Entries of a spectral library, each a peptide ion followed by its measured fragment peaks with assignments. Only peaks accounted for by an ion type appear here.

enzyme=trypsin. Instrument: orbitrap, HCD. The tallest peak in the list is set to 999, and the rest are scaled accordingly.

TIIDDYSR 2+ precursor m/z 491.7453
136.075[52] = imm Y
158.093[33] = y1-17
175.119[123] = y1
187.144[999] = a2
215.138[138] = b2
425.210[127] = y3
540.240[169] = y4
655.264[161] = y5
768.350[505] = y6
Chance of being right: 99%

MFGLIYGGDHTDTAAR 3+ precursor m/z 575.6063
120.081[356] = imm F
136.076[281] = imm Y
171.115[111] = int. GL
175.119[81] = y1
205.097[108] = int. FG
227.176[91] = int. LI
251.121[999] = a2
279.116[220] = b2
284.196[153] = int. GLI
318.178[90] = int. FGL
336.137[295] = b3
418.242[188] = y4
472.211[93] = y9(2+)
500.724[451] = y10(2+)
533.268[78] = y5
573.255[218] = y11-18(2+)
573.746[133] = y11-17(2+)
582.258[616] = y11(2+)
634.314[195] = y6
638.796[367] = y12(2+)
714.855[78] = y14-18(2+)
723.852[310] = y14(2+)
771.375[293] = y7
797.394[115] = y15(2+)
1000.445[463] = y10
1163.494[486] = y11
Chance of being right: 99%

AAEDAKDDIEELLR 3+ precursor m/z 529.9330
143.082[891] = b2
175.120[279] = y1
288.203[253] = y2
401.293[383] = y3
565.807[273] = y9(2+)
601.323[607] = y10(2+)
659.367[999] = y5
714.852[425] = y12-17(2+)
816.340[260] = b8
887.484[254] = y7
1002.505[725] = y8
Chance of being right: 99%

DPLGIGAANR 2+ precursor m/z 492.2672
112.087[45] = imm R-17
143.118[19] = int. LG-28
158.092[58] = y1-17
171.112[22] = int. LG
175.118[512] = y1
183.149[114] = int. PL-28
185.092[406] = a2
195.075[46] = b2-18
211.144[45] = int. PL
213.086[441] = b2
268.164[51] = int. PLG
272.134[55] = y2-17
308.160[145] = b3-18
326.173[103] = b3
343.171[21] = y3-17
360.198[49] = y3
365.183[33] = b4-18
383.192[247] = b4
431.235[44] = y4
471.228[35] = y5-17
488.256[633] = y5
601.339[208] = y6
641.336[36] = y7-17
658.361[999] = y7
771.444[278] = y8
Chance of being right: 99%

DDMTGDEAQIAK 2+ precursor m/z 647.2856
129.102[672] = y1-18
130.086[231] = y1-17
147.113[381] = y1
218.151[206] = y2
231.061[417] = b2
331.235[142] = y3
362.104[221] = b3
463.150[147] = b4
523.260[116] = y10-18(2+)
659.377[177] = y6
774.401[210] = y7
831.416[999] = y8
932.465[993] = y9
1063.503[203] = y10
Chance of being right: 99%

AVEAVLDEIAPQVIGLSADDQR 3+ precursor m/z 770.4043
143.118[220] = a2
171.113[262] = b2
175.119[42] = y1
198.123[40] = int. PQ-28
201.087[60] = int. EA
226.118[407] = int. PQ
229.117[41] = int. VE
300.155[221] = b3
303.177[401] = y2
325.187[234] = int. PQV
358.161[88] = int. LDE
371.191[367] = b4
396.223[55] = int. APQV
418.204[94] = y3
429.197[78] = int. DEIA
438.272[83] = int. PQVI
442.268[68] = a5
470.260[249] = b5
533.230[103] = y4
583.344[86] = b6
604.268[229] = y5
649.837[162] = y12(2+)
691.300[506] = y6
698.373[68] = b7
797.913[102] = y15-17(2+)
804.382[212] = y7
827.412[168] = b8
861.404[999] = y8
940.499[143] = b9
961.500[240] = y18-17(2+)
974.489[462] = y9
1011.535[192] = b10
1073.559[184] = y10
1298.667[256] = y12
1369.711[62] = y13
Chance of being right: 99%